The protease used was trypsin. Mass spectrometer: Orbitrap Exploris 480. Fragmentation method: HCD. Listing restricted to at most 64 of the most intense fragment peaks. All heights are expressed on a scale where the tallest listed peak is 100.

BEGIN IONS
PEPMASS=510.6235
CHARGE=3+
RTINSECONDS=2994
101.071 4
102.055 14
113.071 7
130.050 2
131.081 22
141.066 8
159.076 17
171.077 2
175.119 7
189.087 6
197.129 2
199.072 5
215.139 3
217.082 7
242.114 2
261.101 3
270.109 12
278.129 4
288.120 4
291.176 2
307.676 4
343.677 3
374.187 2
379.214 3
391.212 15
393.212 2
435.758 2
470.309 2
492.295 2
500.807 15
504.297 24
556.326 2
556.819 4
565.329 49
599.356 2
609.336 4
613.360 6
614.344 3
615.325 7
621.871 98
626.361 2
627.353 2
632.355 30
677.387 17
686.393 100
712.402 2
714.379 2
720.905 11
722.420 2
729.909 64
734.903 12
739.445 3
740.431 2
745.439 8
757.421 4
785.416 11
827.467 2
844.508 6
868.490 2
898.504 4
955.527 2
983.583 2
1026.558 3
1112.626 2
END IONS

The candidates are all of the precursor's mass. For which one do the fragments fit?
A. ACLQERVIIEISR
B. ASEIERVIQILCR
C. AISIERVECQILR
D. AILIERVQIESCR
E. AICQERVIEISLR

B (ASEIERVIQILCR). The b and y ion matches total 4 for A, 19 for B, 4 for C, 3 for D and 3 for E.

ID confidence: near certain
Interpreted peaks: 686.393: y11++ | 621.871: y10++ | 729.909: y12++ | 565.329: y9++ | 632.355: y5 | 504.297: y4 | 131.081: a2 | 159.076: b2 | 677.387: y11-H2O++ | 500.807: y8++ | 391.212: y3 | 102.055: immonium E | 270.109: b3-H2O | 720.905: y12-H2O++ | 785.416: b7 | 745.439: y6 | 141.066: b2-H2O | 175.119: y1 | 615.325: y5-NH3 | 217.082: internal SE | 189.087: internal SE-CO | 613.360: y10-NH3++ | 844.508: y7 | 199.072: internal SE-H2O | 288.120: b3 | 898.504: b8 | 278.129: y2 | 101.071: immonium Q | 556.819: y9-NH3++ | 757.421: a7 | 343.677: b6++ | 1026.558: b9 | 261.101: y2-NH3 | 556.326: y9-H2O++ | 492.295: y8-NH3++ | 374.187: y3-NH3 | 1112.626: y9-NH3 | 983.583: y8-NH3 | 393.212: b7++